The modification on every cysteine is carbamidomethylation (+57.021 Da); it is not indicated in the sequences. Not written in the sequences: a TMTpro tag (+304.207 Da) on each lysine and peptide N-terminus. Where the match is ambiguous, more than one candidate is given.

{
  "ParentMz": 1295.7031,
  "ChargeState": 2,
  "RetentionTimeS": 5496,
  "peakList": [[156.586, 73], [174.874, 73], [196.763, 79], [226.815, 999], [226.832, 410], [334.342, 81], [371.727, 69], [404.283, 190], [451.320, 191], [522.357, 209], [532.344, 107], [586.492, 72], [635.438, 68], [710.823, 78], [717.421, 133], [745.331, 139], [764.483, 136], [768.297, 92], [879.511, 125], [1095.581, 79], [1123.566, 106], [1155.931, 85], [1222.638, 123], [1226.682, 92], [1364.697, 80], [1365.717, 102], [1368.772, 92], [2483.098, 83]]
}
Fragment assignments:
451.320: y1 +K
522.357: y2 +A
635.438: y3 +I
764.483: y4 +E
879.511: y5 +D
1368.772: y10
404.283: b1 +V
532.344: b2 +Q
717.421: b4 +NA
1123.566: b7 +S[Formyl]YQ
1222.638: b8 +V
1095.581: a7
Ranked matches:
#1 VQNAS[Formyl]YQVAAYLADEIAK | 85%
Chemical formula: C104[13C]14H186N24[15N]4O36
Theoretical neutral mass: 2589.3936 Da
Share of listed intensity explained: 37%
Bond coverage: 10 of 17
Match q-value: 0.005
Order taken from the database: N3-A4, S5-Q7, A9-A13

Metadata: The protease here was trypsin. Measurements were performed with Orbitrap Fusion Lumos as the instrument.